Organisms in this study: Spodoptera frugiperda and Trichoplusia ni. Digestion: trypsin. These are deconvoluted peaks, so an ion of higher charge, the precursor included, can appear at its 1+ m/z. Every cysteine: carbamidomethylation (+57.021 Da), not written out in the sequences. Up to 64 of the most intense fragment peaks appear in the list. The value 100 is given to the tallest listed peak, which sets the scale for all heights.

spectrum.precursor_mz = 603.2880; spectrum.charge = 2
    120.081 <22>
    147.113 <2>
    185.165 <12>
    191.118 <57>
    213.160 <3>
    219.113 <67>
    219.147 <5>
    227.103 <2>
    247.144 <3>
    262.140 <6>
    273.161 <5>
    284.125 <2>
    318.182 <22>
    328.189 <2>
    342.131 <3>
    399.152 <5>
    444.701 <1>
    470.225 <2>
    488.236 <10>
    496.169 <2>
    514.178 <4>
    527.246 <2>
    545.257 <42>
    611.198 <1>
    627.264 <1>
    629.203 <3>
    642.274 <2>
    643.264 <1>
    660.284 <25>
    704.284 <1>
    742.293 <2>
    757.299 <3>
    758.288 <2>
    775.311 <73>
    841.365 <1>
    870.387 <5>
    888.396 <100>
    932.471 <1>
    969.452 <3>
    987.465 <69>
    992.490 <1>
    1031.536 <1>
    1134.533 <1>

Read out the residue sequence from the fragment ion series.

With m/z 603.2880 and charge 2+, the precursor has a neutral mass of 1204.561 Da.

y series, read from the C-terminus, starting from water plus a proton (19.018):
y1 147.113: +128.095 = K
y2 262.140: +115.027 = D
y4 488.236: +226.096 = tentatively E + P, order unknown
y5 545.257: +57.021 = G
y6 660.284: +115.027 = D
y7 775.311: +115.027 = D
y8 888.396: +113.085 = L/I
y9 987.465: +99.069 = V
y10 1134.533: +147.068 = F
The whole peptide (MH+) lies 71.04 above the last y ion, matching A

b series, reading in from the N-terminus, initial value a proton (1.007):
b2 219.113: +218.106 = tentatively A + F, order unknown
b3 318.182: +99.069 = V

These steps get as far as AFVLDDG(226.096 Da)DK, leaving the gaps open. Read L as L or I.

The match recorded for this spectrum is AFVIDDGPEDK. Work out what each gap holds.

- PE: calculated 226.095, observed 226.096
The peptide's calculated mass is 1204.561 Da.

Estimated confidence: almost certain, 99%
What each peak is:
120.081 immonium F
147.113 y1
185.165 internal VI-28
191.118 a2
213.160 internal VI
219.113 b2
219.147 internal FV-28
227.103 internal PE
247.144 internal FV
262.140 y2
284.125 internal GPE
318.182 b3
328.189 internal VID
342.131 internal PED
399.152 internal DGPE
444.701 y8^2
470.225 y4-18
488.236 y4
527.246 y5-18
545.257 y5
642.274 y6-18
643.264 y6-17
660.284 y6
757.299 y7-18
758.288 y7-17
775.311 y7
870.387 y8-18
888.396 y8
969.452 y9-18
987.465 y9
1134.533 y10